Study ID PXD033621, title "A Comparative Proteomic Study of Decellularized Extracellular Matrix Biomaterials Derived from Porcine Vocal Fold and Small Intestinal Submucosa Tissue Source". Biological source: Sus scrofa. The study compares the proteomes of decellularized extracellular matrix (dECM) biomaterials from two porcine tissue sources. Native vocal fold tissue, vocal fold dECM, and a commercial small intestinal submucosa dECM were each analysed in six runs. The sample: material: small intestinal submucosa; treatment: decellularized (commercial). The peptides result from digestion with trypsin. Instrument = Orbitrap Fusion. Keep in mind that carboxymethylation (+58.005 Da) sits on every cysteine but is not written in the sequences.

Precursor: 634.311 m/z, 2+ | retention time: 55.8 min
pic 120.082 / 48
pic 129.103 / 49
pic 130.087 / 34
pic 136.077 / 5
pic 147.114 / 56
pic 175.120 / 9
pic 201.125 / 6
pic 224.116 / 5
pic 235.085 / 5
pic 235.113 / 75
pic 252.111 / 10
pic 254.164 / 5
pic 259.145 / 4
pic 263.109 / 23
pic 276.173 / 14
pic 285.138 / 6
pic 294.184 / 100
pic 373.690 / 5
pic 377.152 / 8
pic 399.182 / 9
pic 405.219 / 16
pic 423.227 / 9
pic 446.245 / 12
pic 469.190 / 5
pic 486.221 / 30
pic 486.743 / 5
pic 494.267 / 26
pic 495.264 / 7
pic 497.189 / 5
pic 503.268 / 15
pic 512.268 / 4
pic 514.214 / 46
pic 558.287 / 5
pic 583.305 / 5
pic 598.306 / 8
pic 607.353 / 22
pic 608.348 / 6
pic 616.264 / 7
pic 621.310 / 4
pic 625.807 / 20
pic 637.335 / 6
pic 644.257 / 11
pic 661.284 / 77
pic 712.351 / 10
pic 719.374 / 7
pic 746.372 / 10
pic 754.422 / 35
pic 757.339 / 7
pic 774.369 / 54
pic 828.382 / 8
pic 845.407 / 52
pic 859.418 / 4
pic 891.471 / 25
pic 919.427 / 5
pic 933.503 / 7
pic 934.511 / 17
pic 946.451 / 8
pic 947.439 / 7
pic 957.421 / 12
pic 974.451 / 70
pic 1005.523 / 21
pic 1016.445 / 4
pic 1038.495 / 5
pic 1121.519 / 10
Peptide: M(diox)VNHFIAEFK 0.70
Identified fragments: F immonium at 120.082; y1-H2O at 129.103; y1-NH3 at 130.087; y1 at 147.114; int(NH-CO) at 224.116; a2 at 235.113; int(NH) at 252.111; b2 at 263.109; y2-H2O at 276.173; int(HF) at 285.138; y2 at 294.184; b3 at 377.152; int(NHF) at 399.182; y3-H2O at 405.219; y3 at 423.227; y7 2+ at 446.245; a4 at 486.221; y4 at 494.267; b4-NH3 at 497.189; y8 2+ at 503.268; int(NHFI) at 512.268; b4 at 514.214; y5 at 607.353; precursor-NH3 2+ at 625.807; b5-NH3 at 644.257; b5 at 661.284; a6 at 746.372; y6 at 754.422; b6-NH3 at 757.339; b6 at 774.369; b7-NH3 at 828.382; b7 at 845.407; a8 at 946.451; b8-NH3 at 957.421; b8 at 974.451; y8 at 1005.523; b9 at 1121.519